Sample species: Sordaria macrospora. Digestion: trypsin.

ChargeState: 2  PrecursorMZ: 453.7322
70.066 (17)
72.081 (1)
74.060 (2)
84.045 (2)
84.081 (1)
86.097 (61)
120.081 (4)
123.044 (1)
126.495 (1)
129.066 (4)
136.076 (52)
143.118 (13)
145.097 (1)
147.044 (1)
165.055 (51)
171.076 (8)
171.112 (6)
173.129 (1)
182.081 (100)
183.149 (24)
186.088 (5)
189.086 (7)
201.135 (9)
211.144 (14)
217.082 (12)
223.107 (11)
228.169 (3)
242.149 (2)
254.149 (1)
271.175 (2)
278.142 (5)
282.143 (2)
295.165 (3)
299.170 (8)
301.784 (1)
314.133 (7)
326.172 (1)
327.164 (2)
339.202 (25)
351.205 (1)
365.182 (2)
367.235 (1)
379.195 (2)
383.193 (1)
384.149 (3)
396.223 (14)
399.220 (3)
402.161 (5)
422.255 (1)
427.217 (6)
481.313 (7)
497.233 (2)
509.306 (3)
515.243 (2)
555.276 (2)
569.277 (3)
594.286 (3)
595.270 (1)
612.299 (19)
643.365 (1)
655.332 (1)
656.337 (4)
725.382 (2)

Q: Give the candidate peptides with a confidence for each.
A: TDPIQGLY
Probability: 0.98

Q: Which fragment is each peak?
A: y1 at 182.08, y2 at 295.17, b2 at 217.08, b3 at 314.13, b4 at 427.22, b5 at 555.28, b6 at 612.30, b7 at 725.38, b6-H2O at 594.29, b6-NH3 at 595.27, a1 at 74.06, a2 at 189.09, a4 at 399.22, int GL-CO at 143.12, int GL at 171.11, int PI-CO at 183.15, int QG at 186.09, int PI at 211.14, int IQ at 242.15, int IQG at 299.17, int DPI at 326.17, int PIQ at 339.20, int PIQG at 396.22, int PIQGL at 509.31, Imm-P at 70.07, Imm-Q-NH3 at 84.05, Imm-L/I at 86.10, Imm-Y at 136.08

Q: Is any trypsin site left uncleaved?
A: No, none.

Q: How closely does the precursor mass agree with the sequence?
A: The calculated m/z equals 453.7320; accordingly, the error equals +0.4 ppm.

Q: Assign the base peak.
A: Peak m/z 182.081 -> y1: the last residue (Y), charge 1+.